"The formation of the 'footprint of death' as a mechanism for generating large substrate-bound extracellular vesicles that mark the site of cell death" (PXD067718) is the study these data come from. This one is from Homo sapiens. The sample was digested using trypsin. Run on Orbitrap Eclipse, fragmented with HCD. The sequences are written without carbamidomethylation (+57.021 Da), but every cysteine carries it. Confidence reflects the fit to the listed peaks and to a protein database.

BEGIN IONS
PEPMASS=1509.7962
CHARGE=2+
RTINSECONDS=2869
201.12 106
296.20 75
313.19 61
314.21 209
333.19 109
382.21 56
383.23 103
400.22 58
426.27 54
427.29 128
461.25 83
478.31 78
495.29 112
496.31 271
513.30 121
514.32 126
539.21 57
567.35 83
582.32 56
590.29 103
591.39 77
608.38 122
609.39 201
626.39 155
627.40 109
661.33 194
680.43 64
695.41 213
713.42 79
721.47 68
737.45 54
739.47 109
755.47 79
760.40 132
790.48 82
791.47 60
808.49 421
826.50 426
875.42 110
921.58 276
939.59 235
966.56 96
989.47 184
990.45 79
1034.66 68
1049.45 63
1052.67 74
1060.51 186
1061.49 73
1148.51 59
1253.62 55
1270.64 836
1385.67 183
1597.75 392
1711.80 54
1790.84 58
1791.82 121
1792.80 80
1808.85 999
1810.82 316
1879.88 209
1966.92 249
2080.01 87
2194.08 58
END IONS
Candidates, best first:
- TVLLSIQALLSAPNPDDPLANDVAEQWK 99%
Mods: none | Elemental formula: C135H216N34O44 | Backbone bonds with an ion: 22 of 27 | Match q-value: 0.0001 | Protein: Ubiquitin-conjugating enzyme E2 N (UBE2N, P61088) | Residues whose order the peaks leave open: T1-V2, I6-Q7, P15-D16, P18-L19, W27-K28
Matched peaks: 1808.85 = y16, 1270.64 = y11, 826.50 = b8, 808.49 = b8-H2O, 1597.75 = y14, 921.58 = b9-H2O, 496.31 = b5-H2O, 1966.92 = y18, 939.59 = b9, 314.21 = b3, 1879.88 = y17, 609.39 = b6-H2O, 661.33 = y5, 1060.51 = y9, 989.47 = y8, 1385.67 = y12, 760.40 = y6, 427.29 = b4, 514.32 = b5, 1791.82 = y16-NH3, 875.42 = y7, 333.19 = y2, 201.12 = b2, 590.29 = y4, 2080.01 = y19, 461.25 = y3, 755.47 = b7, 296.20 = b3-H2O, 1052.67 = b10, 1034.66 = b10-H2O, 313.19 = int(IQA), 400.22 = int(SIQA), 1790.84 = y16-H2O, 539.21 = int(PNPDD), 1253.62 = y11-NH3, 426.27 = int(IQAL), 737.45 = b7-H2O, 1711.80 = y15